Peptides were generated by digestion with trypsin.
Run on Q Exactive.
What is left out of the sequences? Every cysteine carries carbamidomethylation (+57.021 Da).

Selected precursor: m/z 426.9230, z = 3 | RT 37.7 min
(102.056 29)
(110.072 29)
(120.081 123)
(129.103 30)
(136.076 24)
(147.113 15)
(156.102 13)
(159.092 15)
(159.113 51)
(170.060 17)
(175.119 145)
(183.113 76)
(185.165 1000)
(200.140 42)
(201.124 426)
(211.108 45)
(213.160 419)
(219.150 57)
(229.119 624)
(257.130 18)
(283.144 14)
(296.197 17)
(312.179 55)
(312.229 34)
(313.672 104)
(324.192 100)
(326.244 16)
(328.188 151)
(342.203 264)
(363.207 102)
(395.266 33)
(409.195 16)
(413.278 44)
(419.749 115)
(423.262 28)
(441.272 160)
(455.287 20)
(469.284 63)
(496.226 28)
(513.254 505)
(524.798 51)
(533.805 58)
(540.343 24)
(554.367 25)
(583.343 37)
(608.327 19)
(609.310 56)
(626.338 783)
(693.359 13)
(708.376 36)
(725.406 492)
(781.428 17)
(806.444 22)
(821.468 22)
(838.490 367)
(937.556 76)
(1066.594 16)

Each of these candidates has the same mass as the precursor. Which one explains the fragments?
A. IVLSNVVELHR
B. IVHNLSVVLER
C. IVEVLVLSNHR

C, IVEVLVLSNHR. Matched b and y ion counts: 8 for A, 5 for B and 18 for C.

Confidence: 0.99
Peak identities:
* 185.165 = a2
* 626.338 = y5
* 229.119 = int(VE)
* 513.254 = y4
* 725.406 = y6
* 201.124 = int(LS)
* 213.160 = b2
* 838.490 = y7
* 342.203 = b3
* 441.272 = b4
* 328.188 = int(VEV)
* 175.119 = y1
* 419.749 = y7²⁺
* 313.672 = y5²⁺
* 363.207 = y6²⁺
* 324.192 = b3-H2O
* 937.556 = y8
* 183.113 = int(LS-H2O)
* 469.284 = y8²⁺
* 533.805 = y9²⁺
* 609.310 = y5-NH3
* 312.179 = y2
* 524.798 = y9-H2O²⁺
* 211.108 = int(VE-H2O)
* 413.278 = a4
* 583.343 = y10²⁺
* 708.376 = y6-NH3
* 312.229 = int(VLV)
* 102.056 = imm. E
* 110.072 = imm. H
* 496.226 = y4-NH3
* 423.262 = b4-H2O
* 821.468 = y7-NH3
* 608.327 = y5-H2O
* 257.130 = y4²⁺
* 1066.594 = y9
* 326.244 = int(LVL)
* 409.195 = y3-NH3